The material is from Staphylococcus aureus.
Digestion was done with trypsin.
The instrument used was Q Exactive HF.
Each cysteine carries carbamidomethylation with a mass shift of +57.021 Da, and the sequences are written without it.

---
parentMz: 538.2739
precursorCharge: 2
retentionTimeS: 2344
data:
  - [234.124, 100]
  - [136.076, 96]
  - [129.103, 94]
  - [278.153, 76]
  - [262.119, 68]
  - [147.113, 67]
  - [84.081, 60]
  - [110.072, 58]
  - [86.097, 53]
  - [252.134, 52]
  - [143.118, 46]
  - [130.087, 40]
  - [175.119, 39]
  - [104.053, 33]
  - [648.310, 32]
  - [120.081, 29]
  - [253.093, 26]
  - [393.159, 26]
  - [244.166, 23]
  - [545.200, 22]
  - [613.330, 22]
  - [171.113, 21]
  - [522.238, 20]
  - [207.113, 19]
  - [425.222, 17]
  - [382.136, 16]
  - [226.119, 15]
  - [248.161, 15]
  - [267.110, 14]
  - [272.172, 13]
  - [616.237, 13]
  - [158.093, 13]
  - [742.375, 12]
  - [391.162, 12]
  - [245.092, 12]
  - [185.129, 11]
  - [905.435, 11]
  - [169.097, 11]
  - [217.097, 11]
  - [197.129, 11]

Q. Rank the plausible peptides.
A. VAYEHDITK
Certainty: 99%
Alternative assignments: none close

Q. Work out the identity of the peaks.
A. {"y1": 147.113, "y2": 248.161, "y5": 613.330, "y6": 742.375, "y7": 905.435, "b2": 171.113, "y1-H2O": 129.103, "y1-NH3": 130.087, "a2": 143.118, "EHD internal": 382.136, "YEHD internal": 545.200, "imm(K-NH3)": 84.081, "imm(L/I)": 86.097, "imm(H)": 110.072, "imm(Y)": 136.076}

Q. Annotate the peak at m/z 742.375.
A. m/z 742.375 is identified as y6, representing the last 6 residues (EHDITK), charge 1+.

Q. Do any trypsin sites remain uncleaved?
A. No.

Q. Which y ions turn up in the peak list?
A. y1, y2, y5, y6 and y7.

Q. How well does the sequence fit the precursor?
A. -1.2 ppm, based on a calculated m/z of 538.2746.